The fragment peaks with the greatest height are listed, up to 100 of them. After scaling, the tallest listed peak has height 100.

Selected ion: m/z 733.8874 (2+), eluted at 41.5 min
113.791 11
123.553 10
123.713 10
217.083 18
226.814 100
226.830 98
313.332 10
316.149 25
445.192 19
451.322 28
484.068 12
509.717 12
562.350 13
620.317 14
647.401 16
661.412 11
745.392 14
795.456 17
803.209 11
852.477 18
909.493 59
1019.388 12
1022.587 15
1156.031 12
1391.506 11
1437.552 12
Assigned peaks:
- b2, 217.083
- b3, 316.149
- b4, 445.192
- y1, 451.322
- y2-NH3, 562.350
- y4, 795.456
- y5, 852.477
- y6, 909.493
- y7, 1022.587
Putative peptide: TDVELGGTDQK[TMTpro]
Posterior probability: 0.99
Mods: a TMTpro tag on K11
Monoisotopic mass: 1465.7585 Da
Bonds covered: 7 of 10
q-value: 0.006
Precursor neutral mass: 1465.760 Da

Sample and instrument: The digesting enzyme was trypsin. Spectrometer: Orbitrap Fusion Lumos.